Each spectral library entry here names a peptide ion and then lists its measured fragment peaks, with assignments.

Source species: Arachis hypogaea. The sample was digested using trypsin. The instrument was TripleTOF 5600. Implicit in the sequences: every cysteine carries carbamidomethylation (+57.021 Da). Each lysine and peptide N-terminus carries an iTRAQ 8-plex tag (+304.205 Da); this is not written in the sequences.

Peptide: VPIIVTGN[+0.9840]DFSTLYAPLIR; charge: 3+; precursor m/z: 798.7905
136.075 14% "Imm-Y", 141.096 8%, 143.101 6%, 145.103 10%,
147.107 6%, 175.118 11% "y(1)", 183.147 12%, 201.181 14%,
203.184 6%, 211.143 18%, 219.194 11%, 231.063 5%,
235.108 7%, 255.084 4%, 279.104 5%, 286.146 5%,
288.084 12% "internal GN[+0.9840]D", 300.148 6%, 305.208 21%, 316.164 4%,
324.231 9%, 345.134 3%, 374.237 7%, 376.286 6% "a(1)",
389.138 6%, 389.158 4%, 392.243 9%, 401.170 4%,
403.290 4%, 404.279 100% "b(1)", 451.303 22%, 451.320 20%,
470.185 4%, 481.320 11% "y(4)-NH3", 498.337 21% "y(4)", 501.326 4% "b(2)",
511.319 5%, 521.306 5%, 539.320 11%, 540.307 5%,
547.367 3%, 548.360 20%, 548.367 5%, 548.381 17%,
569.358 5%, 569.382 16% "y(5)", 569.399 4%, 586.423 3% "a(3)",
605.220 4%, 614.391 15%, 614.415 30% "b(3)", 614.436 7%,
626.391 5%, 642.347 4%, 645.402 10%, 645.421 20%,
645.424 11%, 645.439 10%, 670.330 5%, 670.359 8%,
670.374 6%, 671.354 4%, 727.484 15%, 727.503 15% "b(4)",
727.530 5%, 732.429 27% "y(6)", 732.457 15%, 732.480 3%,
756.463 7%, 771.395 4%, 811.405 3%, 826.539 4%,
826.560 4% "b(5)", 826.589 7%, 842.431 3%, 845.503 6%,
845.533 10% "y(7)", 845.558 5%, 870.407 11%, 870.429 15%,
870.451 16%, 927.628 5% "b(6)", 946.549 4%, 946.579 7% "y(8)",
946.619 3%, 983.483 4%, 983.551 4%, 1033.569 5%,
1033.602 12% "y(9)", 1033.630 12%, 1098.536 9%, 1098.592 5%,
1169.595 8%, 1180.651 4%, 1180.677 5% "y(10)", 1180.704 5%,
1214.707 3% "b(9)", 1296.683 4%, 1410.720 4% "y(12)", 1467.731 5% "y(13)"
Conf.: very likely, 90%

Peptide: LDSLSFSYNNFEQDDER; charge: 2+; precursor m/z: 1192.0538
139.085 2%, 141.096 4%, 143.103 5%, 145.104 5%,
147.109 4%, 149.116 1%, 158.091 2% "y(1)-NH3", 175.118 15% "y(1)",
201.182 8%, 203.183 3%, 205.191 1%, 219.192 6%,
221.195 2%, 269.125 1%, 286.150 2% "y(2)-H2O", 287.135 2% "y(2)-NH3",
304.162 86% "y(2)", 305.208 7%, 384.151 1%, 390.300 5% "a(1)",
402.169 3% "y(3)-NH3", 417.298 2%, 418.293 47% "b(1)", 419.190 31% "y(3)",
435.323 1%, 517.187 1% "y(4)-NH3", 532.315 3%, 533.320 100% "b(2)",
534.218 5% "y(4)", 592.357 2% "a(3)", 602.336 3%, 602.354 2% "b(3)-H2O",
620.354 20% "b(3)", 645.251 2% "y(5)-NH3", 662.275 16% "y(5)", 663.292 1%,
687.426 1%, 705.446 6% "a(4)", 715.432 7% "b(4)-H2O", 733.440 22% "b(4)",
791.323 9% "y(6)", 802.466 8% "b(5)-H2O", 820.473 14% "b(5)", 821.465 2%,
821.489 1%, 938.369 3%, 938.397 5% "y(7)", 939.561 2%,
949.533 6% "b(6)-H2O", 967.542 8% "b(6)", 968.563 1%, 1035.424 2%,
1036.560 2% "b(7)-H2O", 1052.426 6% "y(8)", 1052.454 4%, 1054.573 7% "b(7)",
1149.443 1% "y(9)-NH3", 1166.471 10% "y(9)", 1166.506 2%, 1174.522 1%,
1174.556 1%, 1188.317 3%, 1199.623 2% "b(8)-H2O", 1217.638 2% "b(8)",
1329.556 8% "y(10)", 1330.539 3%, 1331.664 2% "b(9)", 1331.698 3%,
1331.730 1%, 1416.576 30% "y(11)", 1417.541 3%, 1417.617 3%,
1445.712 3% "b(10)", 1445.750 2%, 2365.093 62%
Conf.: near certain, 99%

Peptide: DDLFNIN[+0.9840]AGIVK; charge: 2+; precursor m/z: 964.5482
136.075 27%, 141.099 9%, 143.099 14%, 145.104 14%,
147.108 9%, 175.118 15%, 201.180 41%, 203.181 12%,
205.189 9%, 219.193 35%, 221.191 10%, 223.202 7%,
233.091 10%, 237.121 8%, 265.121 8%, 305.203 9%,
305.216 11%, 316.130 15%, 323.228 6%, 334.138 21%,
334.151 8%, 352.147 11%, 404.275 10%, 420.230 44%,
420.257 14%, 425.216 8%, 451.313 60% "y(1)", 451.332 23%,
469.197 7%, 497.199 10%, 517.258 6% "b(2)-H2O", 534.265 6%,
535.240 15%, 535.266 100% "b(2)", 550.365 7%, 550.389 16% "y(2)",
552.321 7%, 620.364 6% "a(3)", 648.331 10%, 648.349 25% "b(3)",
681.356 13%, 688.384 7%, 720.497 14% "y(4)", 767.425 7% "a(4)",
791.515 44% "y(5)", 791.544 23%, 795.378 6%, 795.432 22% "b(4)",
795.462 6%, 881.455 7%, 893.416 14%, 893.444 15%,
893.466 11%, 906.530 31%, 906.565 39% "y(6)", 907.551 10%,
909.456 61% "b(5)", 909.492 12%, 910.441 11%, 932.476 10%,
950.421 7%, 950.445 11%, 950.468 48%, 950.507 11%,
955.544 15% "precursor-H2O++", 970.515 6%, 994.544 8% "a(6)", 1019.622 9% "y(7)",
1022.524 45%, 1022.546 27% "b(6)", 1022.577 10%, 1023.564 10%,
1097.506 18%, 1097.540 17%, 1097.561 7%, 1133.704 11% "y(8)",
1137.525 9%, 1137.558 31%, 1137.582 34% "b(7)", 1184.519 15%,
1184.574 27%, 1185.598 13%, 1208.568 9%, 1208.608 11% "b(8)",
1208.678 7%, 1265.617 14% "b(9)", 1265.688 7%, 1299.556 31%,
1299.591 32%, 1299.627 16%, 1378.747 6%, 1379.722 10%,
1393.830 7% "y(10)", 1412.615 10%, 1412.653 22%, 1412.691 23%,
1412.760 8%, 1477.757 10%, 1477.802 10% "b(11)", 1477.838 7%
Conf.: near certain, 99%

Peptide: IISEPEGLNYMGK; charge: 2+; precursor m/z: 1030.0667
141.090 11%, 143.100 19%, 145.105 33%, 147.112 14%,
161.115 14%, 163.107 11%, 188.105 12%, 201.184 39%,
203.183 16%, 219.193 26%, 221.196 10%, 226.114 19%,
253.084 17%, 255.089 28%, 304.224 7%, 305.215 40% "intact tag",
323.225 13%, 390.297 19% "a(1)", 398.204 16%, 399.198 9%,
404.283 11%, 409.155 7% "internal NYM", 416.206 20%, 416.223 18%,
417.292 9%, 418.288 100% "b(1)", 418.316 39%, 419.246 8%,
420.229 30%, 451.320 34% "y(1)", 457.232 9%, 508.349 18% "y(2)",
513.207 10%, 531.361 26%, 531.385 56% "b(2)", 544.325 9%,
548.325 9%, 572.240 7%, 574.357 9%, 591.359 7%,
595.299 10%, 600.404 12% "b(3)-H2O", 618.434 12%, 620.315 10%,
639.378 23% "y(3)", 641.370 8%, 656.850 9% "y(9)++", 674.322 16%,
701.428 8%, 719.450 9%, 722.422 11%, 724.321 17%,
729.422 16%, 740.419 14%, 747.439 24%, 747.473 61%,
755.375 10%, 756.438 7%, 767.349 7%, 795.351 9%,
802.441 12% "y(4)", 821.941 26%, 822.375 9%, 836.410 9%,
867.424 10%, 894.427 17%, 920.494 12%, 926.505 14%,
934.505 10%, 961.564 11%, 985.510 10%, 990.469 12%,
997.541 11%, 1007.492 15%, 1007.565 12%, 1021.039 18%,
1021.568 13% "precursor-NH3++", 1086.593 40% "y(7)", 1101.590 10%, 1118.559 11%,
1120.599 16%, 1166.578 10%, 1173.560 7%, 1210.676 9%,
1223.649 7%, 1247.645 9%, 1257.723 13% "b(9)", 1267.674 9%,
1278.709 10%, 1297.604 13%, 1312.658 26%, 1312.689 40% "y(9)",
1312.740 16%, 1316.632 9%, 1338.707 14%, 1352.757 9%,
1381.780 11%, 1420.793 12%, 1442.697 9%, 1841.012 10%
Conf.: near certain, 99%